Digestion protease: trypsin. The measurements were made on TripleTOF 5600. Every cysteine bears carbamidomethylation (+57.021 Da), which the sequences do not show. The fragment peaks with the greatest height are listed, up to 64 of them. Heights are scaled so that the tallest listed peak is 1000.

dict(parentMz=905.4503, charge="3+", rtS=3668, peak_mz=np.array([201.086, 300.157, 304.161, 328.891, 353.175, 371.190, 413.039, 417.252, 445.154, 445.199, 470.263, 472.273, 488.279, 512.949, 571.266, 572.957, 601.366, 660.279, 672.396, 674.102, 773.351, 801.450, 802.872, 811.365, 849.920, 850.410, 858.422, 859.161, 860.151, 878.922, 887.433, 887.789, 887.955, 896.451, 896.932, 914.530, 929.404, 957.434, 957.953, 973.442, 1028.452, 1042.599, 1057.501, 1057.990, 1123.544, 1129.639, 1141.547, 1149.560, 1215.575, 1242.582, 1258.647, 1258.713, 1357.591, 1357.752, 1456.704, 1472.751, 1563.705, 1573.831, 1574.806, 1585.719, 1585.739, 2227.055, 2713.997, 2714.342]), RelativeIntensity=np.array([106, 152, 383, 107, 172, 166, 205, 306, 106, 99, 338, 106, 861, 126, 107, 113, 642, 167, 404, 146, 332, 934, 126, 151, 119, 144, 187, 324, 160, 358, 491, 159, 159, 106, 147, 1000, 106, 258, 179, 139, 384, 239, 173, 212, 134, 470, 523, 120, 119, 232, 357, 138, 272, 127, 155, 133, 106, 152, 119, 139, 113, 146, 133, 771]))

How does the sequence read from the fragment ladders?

A neutral mass of 2713.329 Da follows from the precursor at m/z 905.4503 with charge 3+.

The y ions, taken from the C-terminus, build up from water plus a proton (19.018):
y2 304.161: +285.143 = a gap consistent with E + R, or V + W
y3 417.252: +113.091 = L/I
y4 488.279: +71.027 = A
y5 601.366: +113.087 = L/I
y6 672.396: +71.030 = A
y7 801.450: +129.054 = E
y8 914.530: +113.080 = L/I
y9 1042.599: +128.069 = Q
y10 1129.639: +87.040 = S
y12 1357.752: +228.113 = a gap consistent with D + L/I, or E + V, or M + P
y14 1573.831: +216.079 = a gap consistent with D + T, or E + S
Last y ion to whole peptide (MH+): 1140.51 = a gap, left open

In the b series, reading runs from the N-terminus and begins at a proton (1.007):
b2 201.086: +200.079 = a gap consistent with A + E
b3 300.157: +99.071 = V
b4 371.190: +71.033 = A
b5 470.263: +99.073 = V
b? 957.434: +487.171 = a gap, left open
b? 1028.452: +71.018 = A
b? 1141.547: +113.095 = L/I
b? 1242.582: +101.035 = T
b? 1357.591: +115.009 = D
b? 1585.719: +228.128 = a gap consistent with D + L/I, or E + V
b? 2227.055: +641.336 = a gap, left open

So far the sequence reads {200.079}VAV{487.171}ALTD{228.128}SQLEALAL{285.143}, with masses in place of the unread parts. Read L as L or I.

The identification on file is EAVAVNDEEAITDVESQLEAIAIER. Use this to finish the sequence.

200.079 = EA (calculated 200.080)
487.171 = NDEE (calculated 487.155)
228.128 = VE (calculated 228.111)
285.143 = ER (calculated 285.144)
Calculated mass 2713.329 Da; observed 2713.329 Da.

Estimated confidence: 99%
Ion assignments: 201.086 [b2]; 300.157 [b3]; 304.161 [y2]; 353.175 [b4-H2O]; 371.190 [b4]; 417.252 [y3]; 445.154 [int DEEA]; 470.263 [b5]; 488.279 [y4]; 601.366 [y5]; 672.396 [y6]; 801.450 [y7]; 914.530 [y8]; 957.434 [b9]; 1028.452 [b10]; 1042.599 [y9]; 1057.501 [y19-NH3++]; 1123.544 [b11-H2O]; 1129.639 [y10]; 1141.547 [b11]; 1242.582 [b12]; 1258.647 [y11]; 1357.591 [b13]; 1357.752 [y12]; 1456.704 [b14]; 1472.751 [y13]; 1573.831 [y14]; 1585.719 [b15]; 2227.055 [b21]; 2714.342 [precursor]